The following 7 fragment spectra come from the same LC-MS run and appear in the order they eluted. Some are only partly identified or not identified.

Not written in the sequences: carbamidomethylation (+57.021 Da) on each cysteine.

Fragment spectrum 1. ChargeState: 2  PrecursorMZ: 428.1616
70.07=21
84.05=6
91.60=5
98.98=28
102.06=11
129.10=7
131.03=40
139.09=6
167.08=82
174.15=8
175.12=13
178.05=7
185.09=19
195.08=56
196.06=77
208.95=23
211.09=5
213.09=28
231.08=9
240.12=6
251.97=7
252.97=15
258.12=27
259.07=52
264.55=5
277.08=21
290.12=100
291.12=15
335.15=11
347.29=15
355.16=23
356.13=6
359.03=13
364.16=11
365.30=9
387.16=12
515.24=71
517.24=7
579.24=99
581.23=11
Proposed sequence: no confident match

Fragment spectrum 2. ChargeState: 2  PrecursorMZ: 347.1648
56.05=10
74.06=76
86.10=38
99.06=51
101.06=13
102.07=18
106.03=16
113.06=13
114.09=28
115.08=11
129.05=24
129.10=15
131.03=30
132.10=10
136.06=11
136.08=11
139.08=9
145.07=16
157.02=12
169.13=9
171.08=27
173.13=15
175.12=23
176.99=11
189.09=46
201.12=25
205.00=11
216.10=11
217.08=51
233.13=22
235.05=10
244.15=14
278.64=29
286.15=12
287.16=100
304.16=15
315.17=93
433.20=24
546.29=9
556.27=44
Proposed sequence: unidentified

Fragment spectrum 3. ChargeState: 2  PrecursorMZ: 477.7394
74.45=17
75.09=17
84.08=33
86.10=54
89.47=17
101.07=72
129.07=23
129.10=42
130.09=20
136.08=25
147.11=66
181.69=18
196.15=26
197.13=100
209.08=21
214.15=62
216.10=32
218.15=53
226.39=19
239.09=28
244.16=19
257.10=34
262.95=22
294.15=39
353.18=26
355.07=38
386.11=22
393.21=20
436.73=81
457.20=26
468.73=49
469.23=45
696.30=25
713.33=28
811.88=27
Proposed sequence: QIQQYM(ox)K, 80%
Fragment matches: 84.08 is immonium K-NH3; 86.10 is immonium L/I; 101.07 is a1; 129.10 is y1-H2O; 130.09 is y1-NH3; 136.08 is immonium Y; 147.11 is y1; 214.15 is a2; 294.15 is y2; 353.18 is b3-NH3; 393.21 is y3-CH4SO; 457.20 is y3; 468.73 is parent-H2O++; 469.23 is parent-NH3++; 696.30 is y5-NH3; 713.33 is y5

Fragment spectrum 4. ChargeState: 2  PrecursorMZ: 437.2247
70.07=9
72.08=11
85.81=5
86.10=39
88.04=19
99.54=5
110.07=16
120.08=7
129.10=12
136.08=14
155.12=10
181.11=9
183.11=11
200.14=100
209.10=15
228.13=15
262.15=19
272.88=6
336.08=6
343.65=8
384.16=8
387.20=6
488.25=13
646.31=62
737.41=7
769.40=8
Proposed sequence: NISAPESR, 35%
Fragment matches: 70.07 is immonium P; 86.10 is immonium L/I; 200.14 is a2; 228.13 is b2; 262.15 is y2; 488.25 is y4; 646.31 is y6

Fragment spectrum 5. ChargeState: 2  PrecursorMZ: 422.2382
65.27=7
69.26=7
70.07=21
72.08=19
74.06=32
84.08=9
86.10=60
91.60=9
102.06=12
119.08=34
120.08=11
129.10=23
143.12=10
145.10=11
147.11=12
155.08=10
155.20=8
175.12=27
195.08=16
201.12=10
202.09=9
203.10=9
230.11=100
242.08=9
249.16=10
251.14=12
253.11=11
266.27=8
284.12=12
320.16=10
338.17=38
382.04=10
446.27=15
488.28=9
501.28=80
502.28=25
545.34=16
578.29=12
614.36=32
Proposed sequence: TQIPTQR, 25%
Fragment matches: 70.07 is immonium P; 74.06 is a1; 86.10 is immonium L/I; 175.12 is y1; 230.11 is b2; 251.14 is y4++; 501.28 is y4; 614.36 is y5

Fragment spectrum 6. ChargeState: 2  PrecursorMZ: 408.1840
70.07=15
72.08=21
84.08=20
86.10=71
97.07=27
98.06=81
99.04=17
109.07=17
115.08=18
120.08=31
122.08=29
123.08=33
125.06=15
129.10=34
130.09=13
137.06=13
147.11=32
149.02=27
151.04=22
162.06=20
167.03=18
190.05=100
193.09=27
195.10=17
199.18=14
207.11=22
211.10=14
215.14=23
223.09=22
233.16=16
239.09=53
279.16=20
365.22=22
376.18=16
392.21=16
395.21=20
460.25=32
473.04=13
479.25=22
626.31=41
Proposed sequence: (ac)-M(ox)FSSSAK, 99%
Mods: acetylation on the N-terminus and oxidation on M1
Intensity explained: 30%
Residues whose order the peaks leave open: S4-A6
Fragment matches: 84.08 is immonium K-NH3; 120.08 is immonium F; 129.10 is y1-H2O; 130.09 is y1-NH3; 147.11 is y1; 162.06 is a1; 190.05 is b1; 392.21 is y4; 479.25 is y5; 626.31 is y6

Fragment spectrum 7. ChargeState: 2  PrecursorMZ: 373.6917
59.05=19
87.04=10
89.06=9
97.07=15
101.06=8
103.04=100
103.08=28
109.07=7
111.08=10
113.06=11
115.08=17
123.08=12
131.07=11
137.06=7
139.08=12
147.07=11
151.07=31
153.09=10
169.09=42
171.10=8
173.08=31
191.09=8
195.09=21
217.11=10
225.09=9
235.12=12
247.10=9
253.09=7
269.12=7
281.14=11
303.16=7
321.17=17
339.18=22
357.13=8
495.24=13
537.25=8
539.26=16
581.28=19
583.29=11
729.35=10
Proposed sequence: not identified

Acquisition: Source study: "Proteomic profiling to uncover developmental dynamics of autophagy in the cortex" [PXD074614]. The sample analysed here came from Mus musculus. Proteins were subjected to digestion with trypsin. Instrument used: Q Exactive.